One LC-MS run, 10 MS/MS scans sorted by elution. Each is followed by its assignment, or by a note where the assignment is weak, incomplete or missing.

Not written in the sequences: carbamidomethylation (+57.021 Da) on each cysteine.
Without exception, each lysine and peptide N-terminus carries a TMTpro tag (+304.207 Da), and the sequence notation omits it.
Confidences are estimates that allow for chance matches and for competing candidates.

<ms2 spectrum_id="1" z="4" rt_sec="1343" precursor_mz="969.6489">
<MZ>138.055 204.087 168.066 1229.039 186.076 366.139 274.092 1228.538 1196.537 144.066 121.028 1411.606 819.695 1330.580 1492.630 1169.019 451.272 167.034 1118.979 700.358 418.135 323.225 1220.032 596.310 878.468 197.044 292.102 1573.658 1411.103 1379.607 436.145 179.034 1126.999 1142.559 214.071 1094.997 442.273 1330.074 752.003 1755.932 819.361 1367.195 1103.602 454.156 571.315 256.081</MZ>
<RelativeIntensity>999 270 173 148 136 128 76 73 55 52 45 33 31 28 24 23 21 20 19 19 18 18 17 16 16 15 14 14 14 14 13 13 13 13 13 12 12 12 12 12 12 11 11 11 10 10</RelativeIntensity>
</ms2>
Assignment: HEEGHM[Oxidation]LNCTCFGQGR carrying about 1623 Da of N-glycan of unsettled composition 90%
Peak annotations: 442.273 is b1, 571.315 is b2, 700.358 is b3, 1411.606 is b9-NH3, 138.055 is ox HexNAc fragment, 144.066 is ox HexNAc fragment, 168.066 is ox HexNAc-2H2O, 186.076 is ox HexNAc-H2O, 204.087 is ox HexNAc, 366.139 is ox HexHexNAc, 819.361 is Y1+++, 1126.999 is Y0++, 1228.538 is Y1++, 1330.074 is Y2++, 1411.103 is Y3++, 819.695 is Y1+++ 13C, 1229.039 is Y1++ 13C, 1330.580 is Y2++ 13C

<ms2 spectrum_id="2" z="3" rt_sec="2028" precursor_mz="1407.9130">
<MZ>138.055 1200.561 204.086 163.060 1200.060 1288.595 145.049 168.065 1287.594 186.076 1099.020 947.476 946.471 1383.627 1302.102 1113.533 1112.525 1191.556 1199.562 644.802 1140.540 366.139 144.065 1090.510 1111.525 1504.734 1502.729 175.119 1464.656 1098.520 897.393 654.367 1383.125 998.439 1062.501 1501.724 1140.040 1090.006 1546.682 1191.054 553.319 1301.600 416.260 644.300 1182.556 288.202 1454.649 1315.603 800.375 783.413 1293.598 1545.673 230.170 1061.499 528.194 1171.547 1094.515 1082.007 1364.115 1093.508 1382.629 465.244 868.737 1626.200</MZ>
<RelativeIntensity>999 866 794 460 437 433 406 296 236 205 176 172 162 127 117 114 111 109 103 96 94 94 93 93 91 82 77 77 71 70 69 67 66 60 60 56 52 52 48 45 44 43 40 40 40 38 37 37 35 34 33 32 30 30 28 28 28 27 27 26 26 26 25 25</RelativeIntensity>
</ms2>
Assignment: unidentified

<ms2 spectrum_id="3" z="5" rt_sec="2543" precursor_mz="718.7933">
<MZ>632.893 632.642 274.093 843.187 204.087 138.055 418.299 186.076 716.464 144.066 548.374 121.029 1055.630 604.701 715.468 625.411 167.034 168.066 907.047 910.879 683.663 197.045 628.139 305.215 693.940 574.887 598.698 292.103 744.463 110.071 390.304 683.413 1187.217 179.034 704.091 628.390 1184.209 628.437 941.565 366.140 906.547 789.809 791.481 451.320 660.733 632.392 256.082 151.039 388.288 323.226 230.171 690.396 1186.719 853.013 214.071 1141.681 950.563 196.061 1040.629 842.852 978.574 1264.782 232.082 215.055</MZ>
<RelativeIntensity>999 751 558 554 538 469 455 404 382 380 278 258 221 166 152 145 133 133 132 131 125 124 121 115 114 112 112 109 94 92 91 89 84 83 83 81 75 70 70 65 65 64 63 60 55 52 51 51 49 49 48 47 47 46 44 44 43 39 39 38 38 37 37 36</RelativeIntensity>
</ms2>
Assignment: IPLSPEVTHTKPAPK + O-linked sugar of composition HexNAc3Hex1NeuAc1 (+1062.386 Da) (site open) 90%
Peak annotations: 451.320 is y1, 548.374 is y2, 716.464 is y4, 574.887 is y5++, 625.411 is y6++, 693.940 is y7++, 744.463 is y8++, 907.047 is y11++, 950.563 is y12++, 1055.630 is y14++, 704.091 is y14+++, 418.299 is b1, 628.437 is b3, 715.468 is b4, 941.565 is b6, 1040.629 is b7, 1141.681 is b8, 690.396 is b10++, 906.547 is b11++, 604.701 is b11+++, 660.733 is b13+++, 390.304 is a1, 138.055 is ox HexNAc fragment, 144.066 is ox HexNAc fragment, 168.066 is ox HexNAc-2H2O, 186.076 is ox HexNAc-H2O, 204.087 is ox HexNAc, 274.093 is ox NeuAc-H2O, 292.103 is ox NeuAc, 366.140 is ox HexHexNAc, 632.642 is Y0++++, 683.413 is Y1++++, 843.187 is Y0+++, 910.879 is Y1+++, 110.071 is imm H, 305.215 is whole tag, 632.893 is Y0++++ 13C, 683.663 is Y1++++ 13C

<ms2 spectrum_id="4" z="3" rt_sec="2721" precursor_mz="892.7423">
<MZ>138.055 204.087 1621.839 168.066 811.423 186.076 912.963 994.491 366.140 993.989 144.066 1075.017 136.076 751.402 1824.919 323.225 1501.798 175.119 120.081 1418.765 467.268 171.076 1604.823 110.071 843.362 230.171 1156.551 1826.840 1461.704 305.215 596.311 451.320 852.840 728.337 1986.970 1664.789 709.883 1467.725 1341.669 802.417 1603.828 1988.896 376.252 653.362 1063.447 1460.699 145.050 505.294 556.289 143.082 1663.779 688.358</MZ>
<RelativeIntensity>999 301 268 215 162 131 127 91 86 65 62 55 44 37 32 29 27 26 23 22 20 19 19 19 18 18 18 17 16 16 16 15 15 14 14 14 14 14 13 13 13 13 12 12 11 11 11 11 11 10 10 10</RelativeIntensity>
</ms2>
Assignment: AEFN[Glycan:HexNAc3Hex4]LTTYR 90%
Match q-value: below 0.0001
Peak annotations: 175.119 is y1, 653.362 is y5, 376.252 is b1, 505.294 is b2, 138.055 is ox HexNAc fragment, 144.066 is ox HexNAc fragment, 168.066 is ox HexNAc-2H2O, 186.076 is ox HexNAc-H2O, 204.087 is ox HexNAc, 366.140 is ox HexHexNAc, 709.883 is Y0++, 811.423 is Y1++, 912.963 is Y2++, 993.989 is Y3++, 1075.017 is Y4++, 1418.765 is Y0, 1621.839 is Y1, 1824.919 is Y2, 1986.970 is Y3, 120.081 is imm F, 136.076 is imm Y, 305.215 is whole tag, 994.491 is Y3++ 13C

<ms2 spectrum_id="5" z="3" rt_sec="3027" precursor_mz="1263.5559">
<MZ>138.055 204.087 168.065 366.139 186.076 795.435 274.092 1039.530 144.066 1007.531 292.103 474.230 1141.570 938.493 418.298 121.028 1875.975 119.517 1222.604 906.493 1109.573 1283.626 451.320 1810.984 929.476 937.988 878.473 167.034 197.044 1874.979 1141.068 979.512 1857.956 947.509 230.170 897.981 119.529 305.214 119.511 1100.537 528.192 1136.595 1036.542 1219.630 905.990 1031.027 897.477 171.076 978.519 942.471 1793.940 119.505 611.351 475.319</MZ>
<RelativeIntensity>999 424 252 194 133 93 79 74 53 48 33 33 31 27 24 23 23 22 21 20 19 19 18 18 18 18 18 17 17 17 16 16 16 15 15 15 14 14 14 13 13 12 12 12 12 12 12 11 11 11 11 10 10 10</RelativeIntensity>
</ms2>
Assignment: LGN[Glycan:HexNAc4Hex5NeuAc1]WSAM[Oxidation]PSCK 90%
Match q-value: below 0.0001
Peak annotations: 451.320 is y1, 611.351 is y2, 795.435 is y4, 942.471 is y5, 1100.537 is y7, 418.298 is b1, 475.319 is b2, 878.473 is y5-CH4SO, 1036.542 is y7-CH4SO, 138.055 is ox HexNAc fragment, 144.066 is ox HexNAc fragment, 168.065 is ox HexNAc-2H2O, 186.076 is ox HexNAc-H2O, 204.087 is ox HexNAc, 274.092 is ox NeuAc-H2O, 292.103 is ox NeuAc, 366.139 is ox HexHexNAc, 528.192 is ox Hex2HexNAc, 937.988 is Y0++, 1039.530 is Y1++, 1141.068 is Y2++, 1874.979 is Y0, 305.214 is whole tag, 938.493 is Y0++ 13C, 1141.570 is Y2++ 13C, 1875.975 is Y0 13C

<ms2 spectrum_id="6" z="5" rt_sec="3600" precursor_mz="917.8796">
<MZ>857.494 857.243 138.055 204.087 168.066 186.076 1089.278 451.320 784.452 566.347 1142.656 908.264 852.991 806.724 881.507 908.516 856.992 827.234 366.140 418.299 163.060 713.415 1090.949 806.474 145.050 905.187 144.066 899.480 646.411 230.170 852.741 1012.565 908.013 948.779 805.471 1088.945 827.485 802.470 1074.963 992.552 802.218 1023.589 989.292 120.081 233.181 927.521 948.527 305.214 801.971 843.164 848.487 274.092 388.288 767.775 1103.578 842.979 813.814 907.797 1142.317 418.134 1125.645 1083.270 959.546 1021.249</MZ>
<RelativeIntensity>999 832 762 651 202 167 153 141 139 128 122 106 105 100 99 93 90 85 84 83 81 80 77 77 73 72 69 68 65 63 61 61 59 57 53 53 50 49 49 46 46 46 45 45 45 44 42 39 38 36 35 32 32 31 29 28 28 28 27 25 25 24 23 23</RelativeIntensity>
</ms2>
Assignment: LIDNN[Glycan:HexNAc2Hex5Fuc1]KTEKEILDAFDK 90%
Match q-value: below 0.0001
Peak annotations: 451.320 is y1, 566.347 is y2, 713.415 is y3, 784.452 is y4, 899.480 is y5, 1012.565 is y6, 1125.645 is y7, 908.516 is y10++, 418.299 is b1, 646.411 is b3, 813.814 is b13+++, 138.055 is ox HexNAc fragment, 144.066 is ox HexNAc fragment, 168.066 is ox HexNAc-2H2O, 186.076 is ox HexNAc-H2O, 204.087 is ox HexNAc, 366.140 is ox HexHexNAc, 806.474 is Y0++++, 857.243 is Y1++++, 908.013 is Y2++++, 948.527 is Y3++++, 1074.963 is Y0+++, 1142.656 is Y1+++, 120.081 is imm F, 305.214 is whole tag, 806.724 is Y0++++ 13C, 857.494 is Y1++++ 13C, 908.264 is Y2++++ 13C, 948.779 is Y3++++ 13C

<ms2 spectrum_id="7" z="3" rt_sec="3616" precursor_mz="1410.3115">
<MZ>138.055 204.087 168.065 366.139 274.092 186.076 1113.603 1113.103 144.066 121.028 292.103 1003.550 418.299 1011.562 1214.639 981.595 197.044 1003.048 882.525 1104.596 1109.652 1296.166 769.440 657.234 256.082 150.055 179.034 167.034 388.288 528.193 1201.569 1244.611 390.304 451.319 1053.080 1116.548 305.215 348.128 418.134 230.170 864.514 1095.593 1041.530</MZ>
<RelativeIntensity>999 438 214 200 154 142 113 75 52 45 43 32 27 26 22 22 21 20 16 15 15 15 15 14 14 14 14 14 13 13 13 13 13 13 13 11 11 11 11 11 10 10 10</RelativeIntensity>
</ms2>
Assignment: ITYSIVQTN[Glycan:HexNAc4Hex5NeuAc2]CSK via the M+2 peak 90%
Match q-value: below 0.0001
Peak annotations: 451.319 is y1, 1041.530 is y6, 418.299 is b1, 769.440 is b4, 882.525 is b5, 981.595 is b6, 1109.652 is b7, 864.514 is b5-H2O, 390.304 is a1, 138.055 is ox HexNAc fragment, 144.066 is ox HexNAc fragment, 168.065 is ox HexNAc-2H2O, 186.076 is ox HexNAc-H2O, 204.087 is ox HexNAc, 274.092 is ox NeuAc-H2O, 292.103 is ox NeuAc, 366.139 is ox HexHexNAc, 528.193 is ox Hex2HexNAc, 657.234 is ox HexHexNAcNeuAc, 1011.562 is Y0++, 1113.103 is Y1++, 1214.639 is Y2++, 305.215 is whole tag, 1113.603 is Y1++ 13C

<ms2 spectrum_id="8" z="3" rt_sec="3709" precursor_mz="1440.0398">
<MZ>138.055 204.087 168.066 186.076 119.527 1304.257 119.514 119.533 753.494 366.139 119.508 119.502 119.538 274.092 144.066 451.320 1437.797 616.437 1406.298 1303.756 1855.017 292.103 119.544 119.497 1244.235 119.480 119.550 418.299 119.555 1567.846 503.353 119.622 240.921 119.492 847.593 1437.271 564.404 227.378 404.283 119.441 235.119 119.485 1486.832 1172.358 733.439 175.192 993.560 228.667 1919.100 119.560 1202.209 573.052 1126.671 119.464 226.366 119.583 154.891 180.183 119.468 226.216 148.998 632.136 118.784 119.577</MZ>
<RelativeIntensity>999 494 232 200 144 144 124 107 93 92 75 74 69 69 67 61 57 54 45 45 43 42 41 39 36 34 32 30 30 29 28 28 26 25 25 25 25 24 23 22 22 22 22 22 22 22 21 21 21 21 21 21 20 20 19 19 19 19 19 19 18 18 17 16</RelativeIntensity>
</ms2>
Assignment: VVLHPN[Glycan:HexNAc4Hex5NeuAc1]YSQVDIGLIK via the M+1 peak 90%
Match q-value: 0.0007
Peak annotations: 451.320 is y1, 564.404 is y2, 847.593 is y5, 404.283 is b1, 503.353 is b2, 616.437 is b3, 753.494 is b4, 138.055 is ox HexNAc fragment, 144.066 is ox HexNAc fragment, 168.066 is ox HexNAc-2H2O, 186.076 is ox HexNAc-H2O, 204.087 is ox HexNAc, 274.092 is ox NeuAc-H2O, 292.103 is ox NeuAc, 366.139 is ox HexHexNAc, 1202.209 is Y0++, 1303.756 is Y1++, 235.119 is int(HP), 1304.257 is Y1++ 13C

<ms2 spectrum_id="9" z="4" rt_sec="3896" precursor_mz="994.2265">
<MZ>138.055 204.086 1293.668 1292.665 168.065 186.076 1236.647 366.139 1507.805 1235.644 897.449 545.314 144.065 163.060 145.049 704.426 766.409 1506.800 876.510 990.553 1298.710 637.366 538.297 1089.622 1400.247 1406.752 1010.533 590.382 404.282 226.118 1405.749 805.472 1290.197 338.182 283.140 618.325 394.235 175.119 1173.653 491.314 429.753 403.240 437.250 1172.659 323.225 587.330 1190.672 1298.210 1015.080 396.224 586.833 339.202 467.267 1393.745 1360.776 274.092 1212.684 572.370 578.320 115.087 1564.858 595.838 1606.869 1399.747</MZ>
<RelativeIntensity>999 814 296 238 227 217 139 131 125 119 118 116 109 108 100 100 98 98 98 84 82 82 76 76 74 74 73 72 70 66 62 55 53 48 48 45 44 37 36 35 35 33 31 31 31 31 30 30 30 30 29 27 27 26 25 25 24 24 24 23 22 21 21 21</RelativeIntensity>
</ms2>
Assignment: VSVNTAN[Glycan:HexNAc2Hex6]VTLGPQLMEVTVYR 90%
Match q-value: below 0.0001
Peak annotations: 175.119 is y1, 338.182 is y2, 437.250 is y3, 538.297 is y4, 637.366 is y5, 766.409 is y6, 897.449 is y7, 1010.533 is y8, 1235.644 is y10, 618.325 is y10++, 1292.665 is y11, 1405.749 is y12, 1506.800 is y13, 404.282 is b1, 491.314 is b2, 590.382 is b3, 704.426 is b4, 805.472 is b5, 876.510 is b6, 990.553 is b7, 1089.622 is b8, 1190.672 is b9, 1360.776 is b11, 572.370 is b3-H2O, 1172.659 is b9-H2O, 138.055 is ox HexNAc fragment, 144.065 is ox HexNAc fragment, 168.065 is ox HexNAc-2H2O, 186.076 is ox HexNAc-H2O, 204.086 is ox HexNAc, 366.139 is ox HexHexNAc, 1298.210 is Y0++, 1399.747 is Y1++, 226.118 is int(PQ), 283.140 is int(GPQ), 339.202 is int(PQL), 396.224 is int(LGPQ), 1173.653 is b9-H2O 13C, 1236.647 is y10 13C, 1293.668 is y11 13C, 1298.710 is Y0++ 13C, 1406.752 is y12 13C, 1507.805 is y13 13C

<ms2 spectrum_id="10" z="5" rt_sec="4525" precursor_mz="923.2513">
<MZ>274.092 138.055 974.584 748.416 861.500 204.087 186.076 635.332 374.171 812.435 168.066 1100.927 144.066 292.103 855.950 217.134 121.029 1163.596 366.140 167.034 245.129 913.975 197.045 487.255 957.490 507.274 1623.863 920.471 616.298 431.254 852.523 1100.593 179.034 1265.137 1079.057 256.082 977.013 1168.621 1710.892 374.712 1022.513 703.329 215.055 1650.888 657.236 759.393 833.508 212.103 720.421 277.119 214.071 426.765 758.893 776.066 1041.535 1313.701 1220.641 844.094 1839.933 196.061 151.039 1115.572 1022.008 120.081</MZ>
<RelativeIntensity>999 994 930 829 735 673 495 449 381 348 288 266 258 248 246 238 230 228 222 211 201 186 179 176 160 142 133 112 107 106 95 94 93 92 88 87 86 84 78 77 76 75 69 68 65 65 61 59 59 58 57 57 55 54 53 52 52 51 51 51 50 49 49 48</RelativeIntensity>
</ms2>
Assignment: SDQLILPFELESPNVATSSDSGTRK with O-linked sugar of composition HexNAc2Hex2NeuAc2 (+1312.455 Da); the site is not settled 90%
Peak annotations: 852.523 is y5, 426.765 is y5++, 1313.701 is y10, 1623.863 is y13, 812.435 is y13++, 1710.892 is y14, 855.950 is y14++, 1839.933 is y15, 920.471 is y15++, 977.013 is y16++, 1041.535 is y17++, 1163.596 is y19++, 776.066 is y19+++, 507.274 is b2, 635.332 is b3, 748.416 is b4, 861.500 is b5, 974.584 is b6, 720.421 is a4, 833.508 is a5, 138.055 is ox HexNAc fragment, 144.066 is ox HexNAc fragment, 168.066 is ox HexNAc-2H2O, 186.076 is ox HexNAc-H2O, 204.087 is ox HexNAc, 274.092 is ox NeuAc-H2O, 292.103 is ox NeuAc, 366.140 is ox HexHexNAc, 657.236 is ox HexHexNAcNeuAc, 1100.593 is Y0+++, 212.103 is int(PN), 217.134 is int(PF-CO), 245.129 is int(PF), 277.119 is int(FE), 374.171 is int(PFE), 487.255 is int(LPFE), 616.298 is int(PFELE), 703.329 is int(PFELES), 120.081 is imm F, 1100.927 is Y0+++ 13C

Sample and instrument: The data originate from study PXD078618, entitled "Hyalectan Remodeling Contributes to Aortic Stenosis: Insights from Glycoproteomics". The material is from Homo sapiens. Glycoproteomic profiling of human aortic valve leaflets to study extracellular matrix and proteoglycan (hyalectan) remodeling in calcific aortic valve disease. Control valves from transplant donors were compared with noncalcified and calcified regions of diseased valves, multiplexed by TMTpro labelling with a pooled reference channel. Experimental condition: material: aortic valve leaflet; extract: guanidine HCl extract, glycopeptide enriched (HILIC-Z); multiplexed groups: control valve, noncalcified and calcified regions of diseased valve, pooled reference. The digest was prepared with trypsin. Data were collected with HCD fragmentation on Orbitrap Ascend.